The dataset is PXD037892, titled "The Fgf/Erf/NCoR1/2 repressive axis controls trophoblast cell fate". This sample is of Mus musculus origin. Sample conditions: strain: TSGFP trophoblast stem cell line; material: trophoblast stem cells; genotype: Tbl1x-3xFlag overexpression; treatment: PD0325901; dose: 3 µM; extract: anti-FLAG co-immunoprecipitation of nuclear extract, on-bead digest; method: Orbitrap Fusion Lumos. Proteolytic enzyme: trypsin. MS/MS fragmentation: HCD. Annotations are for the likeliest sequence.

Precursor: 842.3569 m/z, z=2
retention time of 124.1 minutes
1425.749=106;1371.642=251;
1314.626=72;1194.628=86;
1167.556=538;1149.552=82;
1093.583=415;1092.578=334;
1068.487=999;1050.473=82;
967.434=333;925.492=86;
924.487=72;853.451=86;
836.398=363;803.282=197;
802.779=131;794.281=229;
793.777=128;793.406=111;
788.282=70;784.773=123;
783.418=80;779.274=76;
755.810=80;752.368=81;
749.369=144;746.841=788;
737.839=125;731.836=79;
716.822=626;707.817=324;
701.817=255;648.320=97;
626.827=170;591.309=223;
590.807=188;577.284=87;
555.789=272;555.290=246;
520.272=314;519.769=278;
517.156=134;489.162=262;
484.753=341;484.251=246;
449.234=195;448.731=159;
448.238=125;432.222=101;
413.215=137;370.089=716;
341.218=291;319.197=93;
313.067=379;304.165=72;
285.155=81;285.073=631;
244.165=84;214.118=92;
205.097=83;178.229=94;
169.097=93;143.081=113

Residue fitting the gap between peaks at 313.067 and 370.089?
Delta = 57.022; match: glycine (G) (residue mass 57.021).

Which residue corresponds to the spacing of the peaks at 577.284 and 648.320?
Here the gap is 71.036, a match for alanine (A) with its residue mass of 71.037.

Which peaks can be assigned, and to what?
319.197 y3 +ATK; 448.238 y4 +E; 577.284 y5 +E; 648.320 y6 +A; 749.369 y7 +T; 836.398 y8 +S; 967.434 y9 +M; 1068.487 y10 +T; 1167.556 y11 +V; 1314.626 y12 +F; 1371.642 y13 +G; 313.067 b2 +C[+45.9877]Y; 370.089 b3 +G; 517.156 b4 +F; 1050.473 y10-H2O; 1149.552 y11-H2O; 285.073 a2; 489.162 a4; 304.165 internal GFV

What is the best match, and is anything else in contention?
C[+45.9877]YGFVTMSTAEEATK
Confidence in the match: firm, 99%

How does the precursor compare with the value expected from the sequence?
Error +0.1 ppm vs. calculated m/z 842.3568.